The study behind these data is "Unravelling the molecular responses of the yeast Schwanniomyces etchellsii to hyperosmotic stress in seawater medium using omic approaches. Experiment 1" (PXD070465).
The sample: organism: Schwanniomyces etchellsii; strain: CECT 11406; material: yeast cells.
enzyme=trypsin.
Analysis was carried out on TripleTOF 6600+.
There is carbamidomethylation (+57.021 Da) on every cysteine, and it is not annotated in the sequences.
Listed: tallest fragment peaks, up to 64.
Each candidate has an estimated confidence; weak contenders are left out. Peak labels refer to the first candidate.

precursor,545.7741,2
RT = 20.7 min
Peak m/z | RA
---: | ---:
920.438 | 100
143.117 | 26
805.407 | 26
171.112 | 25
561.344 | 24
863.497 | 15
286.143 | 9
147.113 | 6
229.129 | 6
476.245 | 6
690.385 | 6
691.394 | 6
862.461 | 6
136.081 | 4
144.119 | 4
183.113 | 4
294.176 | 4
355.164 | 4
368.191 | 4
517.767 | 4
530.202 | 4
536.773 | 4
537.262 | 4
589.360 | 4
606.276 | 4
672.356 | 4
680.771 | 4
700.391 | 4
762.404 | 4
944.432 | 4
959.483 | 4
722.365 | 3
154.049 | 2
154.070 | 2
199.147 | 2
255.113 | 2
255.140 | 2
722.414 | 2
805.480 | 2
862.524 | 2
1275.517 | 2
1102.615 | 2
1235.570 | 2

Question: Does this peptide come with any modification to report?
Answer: No, there is none to report.

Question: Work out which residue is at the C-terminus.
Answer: Lysine, K.

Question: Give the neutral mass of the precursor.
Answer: Mass (neutral) 1089.534 Da, computed as (m/z − 1.00728) × 2.

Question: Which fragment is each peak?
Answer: 147.113 y1 +K; 294.176 y2 +F; 561.344 y5 +PGL; 690.385 y6 +E; 805.407 y7 +D; 920.438 y8 +D; 171.112 b2 +GL; 286.143 b3 +D; 530.202 b5 +DE; 944.432 b9; 143.117 a2; 536.773 prec-H2O 2+; 537.262 prec-NH3 2+; 144.119 a2 isotope

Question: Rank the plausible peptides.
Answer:
* GLDDEPGLFK, probability 99%

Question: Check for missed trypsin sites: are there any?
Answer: No missed sites.

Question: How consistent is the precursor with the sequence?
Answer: Calc. m/z 545.7744, error -0.5 ppm.

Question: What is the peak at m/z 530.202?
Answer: The peak at m/z 530.202 is assigned to b5, which represents the first 5 residues (GLDDE), charge 1+.